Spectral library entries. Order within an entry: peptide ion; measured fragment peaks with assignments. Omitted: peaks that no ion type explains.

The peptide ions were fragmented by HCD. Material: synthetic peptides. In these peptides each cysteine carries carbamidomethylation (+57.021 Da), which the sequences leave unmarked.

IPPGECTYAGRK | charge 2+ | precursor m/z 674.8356
129.10	8	y1-H2O
136.08	3	Y immonium
147.11	1	y1
183.15	13	a2
211.14	10	b2
521.24	2	y9²⁺
569.77	24	y10²⁺
594.33	2	y5
609.29	4	y11-H2O²⁺
609.78	5	y11-NH3²⁺
618.29	100	y11²⁺
666.32	4	p-NH3²⁺
695.38	2	y6
855.41	3	y7
1121.51	2	y10-NH3
1138.53	49	y10
Match confidence: secure, 99%

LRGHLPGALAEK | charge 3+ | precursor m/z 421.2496
129.10	11	y1-H2O
130.09	9	y1-NH3
147.11	11	y1
155.08	7	int. PG
226.12	19	int. PGA
232.64	14	b4²⁺
242.15	4	int. GAL
253.17	4	b2-NH3
258.14	6	y2-H2O
270.19	3	b2
276.15	5	y2
289.18	4	b5²⁺
313.19	3	int. GALA
339.20	11	int. LPGA
343.20	39	y7²⁺
347.19	12	y3
366.22	7	b7²⁺
401.74	14	b8²⁺
410.24	10	int. PGALA
436.28	23	a4
447.25	3	b4-NH3
458.28	4	b9²⁺
460.28	6	y4
464.27	100	b4
531.31	7	y5
539.28	7	int. PGALAE
549.36	37	a5
577.36	28	b5
588.33	29	y6
685.39	29	y7
802.47	4	b8
Match confidence: secure, 99%

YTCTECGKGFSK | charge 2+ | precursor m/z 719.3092
129.10	46	y1-H2O
130.09	15	y1-NH3
133.04	55	C(cam) immonium
136.08	100	Y immonium
147.11	28	y1
186.12	9	int. GK
216.13	10	y2-H2O
218.06	9	int. CG
231.10	8	int. TE
234.09	18	int. TC-CO
234.14	32	y2
237.12	70	a2
244.07	15	int. TC-H2O
247.11	15	b2-H2O
262.09	25	int. TC
265.12	22	b2
346.15	15	int. CGK
381.21	11	y3
391.13	20	int. CTE
407.14	15	b3-H2O
438.24	42	y4
566.33	12	y5
587.26	10	y10²⁺
623.35	36	y6
783.38	57	y7
894.40	12	y8-H2O
912.42	33	y8
1013.47	47	y9
1173.50	30	y10
1274.56	8	y11
Match confidence: secure, 99%

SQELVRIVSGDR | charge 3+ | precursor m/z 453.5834
112.09	11	R-NH3 immonium
158.09	13	y1-NH3
175.12	73	y1
199.07	10	b2-NH3
215.14	21	int. EL-CO
216.10	35	b2
243.13	12	int. EL
273.12	7	y2-NH3
330.14	6	y3-NH3
345.14	6	b3
347.17	9	y3
369.26	6	int. LVR
401.73	15	y7²⁺
417.17	9	y4-NH3
434.20	41	y4
451.26	29	y8²⁺
498.30	9	int. ELVR
507.81	56	y9²⁺
533.27	30	y5
563.32	18	y10-H2O²⁺
572.33	100	y10²⁺
627.84	47	y11-NH3²⁺
636.36	6	y11²⁺
646.35	27	y6
785.43	15	y7-NH3
884.49	9	y8-NH3
Match confidence: secure, 99%

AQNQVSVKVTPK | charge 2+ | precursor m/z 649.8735
129.10	24	y1-H2O
147.11	13	y1
183.08	36	b2-NH3
200.10	83	b2
226.15	16	y2-H2O
243.11	37	int. QN
244.17	100	y2
314.15	19	b3
342.18	15	int. NQV
345.21	40	y3
442.20	23	b4
444.28	12	y4
550.33	32	y10²⁺
572.38	24	y5
605.35	9	y11-H2O²⁺
605.84	20	y11-NH3²⁺
671.45	12	y6
758.48	82	y7
857.54	63	y8
954.54	12	b9
968.57	9	y9-NH3
985.60	20	y9
1055.59	17	b10
1082.62	12	y10-NH3
1099.65	55	y10
Match confidence: secure, 99%

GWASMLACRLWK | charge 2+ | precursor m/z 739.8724
129.10	50	y1-H2O
130.09	19	y1-NH3
147.11	55	y1
159.09	35	W immonium
216.11	25	a2
244.11	86	b2
315.14	32	b3
333.19	43	y2
402.18	20	b4
517.24	28	b9²⁺
539.29	18	y8²⁺
582.80	70	y9²⁺
618.32	91	y10²⁺
646.30	26	b6
666.82	25	b11²⁺
711.36	46	y11²⁺
762.40	33	y5
833.44	100	y6
946.52	85	y7
1033.47	21	b9
1077.56	54	y8
1146.56	56	b10
1164.60	80	y9
1235.65	56	y10
1332.64	51	b11
Match confidence: secure, 99%